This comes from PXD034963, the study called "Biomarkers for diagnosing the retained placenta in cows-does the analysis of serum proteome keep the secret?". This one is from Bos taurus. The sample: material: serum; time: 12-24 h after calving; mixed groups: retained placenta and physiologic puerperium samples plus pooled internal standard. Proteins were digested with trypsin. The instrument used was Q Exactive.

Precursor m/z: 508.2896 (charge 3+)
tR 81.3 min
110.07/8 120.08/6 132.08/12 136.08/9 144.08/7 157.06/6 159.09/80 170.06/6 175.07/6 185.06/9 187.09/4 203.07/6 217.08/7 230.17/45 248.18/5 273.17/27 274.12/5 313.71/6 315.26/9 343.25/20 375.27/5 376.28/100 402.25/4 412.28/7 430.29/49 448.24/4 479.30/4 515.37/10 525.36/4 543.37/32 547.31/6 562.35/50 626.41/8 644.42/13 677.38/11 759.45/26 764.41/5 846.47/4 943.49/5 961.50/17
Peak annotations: 376.28 y1, 562.35 y2, 677.38 y3, 764.41 y4, 343.25 b1, 430.29 b2, 543.37 b3, 644.42 b4, 759.45 b5, 846.47 b6, 961.50 b7, 273.17 y2-17(2+), 412.28 b2-18, 525.36 b3-18, 626.41 b4-18, 943.49 b7-18, 315.26 a1, 515.37 a3, 175.07 internal DS-28, 185.06 internal DS-18, 203.07 internal DS, 217.08 internal TD, 159.09 imm(W), 230.17 tag ion
Peptide: [TMT6plex]-LSLTDSDWK[TMT6plex] [near certain]
Mods: a TMT 6/10/11-plex tag on the N-terminus and a TMT 6/10/11-plex tag on K9
Elemental formula: C63[13C]8H113N13[15N]2O21
Calculated mass: 1521.8445 Da
Mass error: +1.7 ppm
Share of listed intensity explained: 85%
Cleavages seen: 8 of 8
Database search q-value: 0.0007
Precursor neutral mass: 1521.847 Da
Termini: one end was not made by the enzyme